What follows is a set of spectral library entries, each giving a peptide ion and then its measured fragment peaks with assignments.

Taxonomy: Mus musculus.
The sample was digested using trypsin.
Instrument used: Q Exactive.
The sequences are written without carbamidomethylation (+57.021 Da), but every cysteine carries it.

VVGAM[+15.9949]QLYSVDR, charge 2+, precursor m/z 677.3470
101.0718 (I=79) imm. Q
102.0555 (I=36)
110.0716 (I=45)
112.0874 (I=18) imm. R-NH3
120.0480 (I=44)
129.0663 (I=48) internal GA
129.1024 (I=47) internal VG-CO
136.0756 (I=43) imm. Y
138.0551 (I=49)
148.0430 (I=19)
157.0971 (I=55) internal VG
158.0924 (I=30) y1-NH3
165.0690 (I=51)
171.1494 (I=999) a2
175.1192 (I=434) y1
187.1440 (I=106)
199.1444 (I=307) b2
201.1234 (I=110)
212.1031 (I=66)
215.1391 (I=20)
219.0801 (I=50) internal AM[+15.9949]
228.1345 (I=82) internal VGA
229.1163 (I=62)
256.1660 (I=274) b3
273.1202 (I=38) y2-NH3
276.1017 (I=220) internal M[+15.9949]Q
290.1461 (I=116) y2
293.1285 (I=53)
299.2086 (I=59) a4
327.2048 (I=59) b4
347.1384 (I=38) internal AM[+15.9949]Q
353.1827 (I=19)
375.1699 (I=84) internal VGAM[+15.9949]
389.1778 (I=24)
389.2159 (I=40) y3
404.1587 (I=49) internal GAM[+15.9949]Q
450.2821 (I=18)
459.2209 (I=33) y4-NH3
474.2363 (I=35) b5
476.2468 (I=363) y4
496.7299 (I=55)
500.2170 (I=38)
514.2493 (I=63) y8^2
517.2430 (I=41)
537.7619 (I=45)
546.2770 (I=43)
563.2841 (I=30)
599.2792 (I=18)
627.8129 (I=47) y11^2
639.3103 (I=560) y5
752.3949 (I=313) y6
810.4079 (I=35)
862.4373 (I=34) y7-H2O
863.4257 (I=94) y7-NH3
880.4531 (I=320) y7
919.4789 (I=19)
963.4881 (I=128) y8-CH4SO
1012.4627 (I=55)
1027.4944 (I=80) y8
1028.4843 (I=42)
1034.5201 (I=42)
1091.5493 (I=490) y10-CH4SO
1098.5157 (I=18)
1155.5490 (I=280) y10
Est. probability: 99%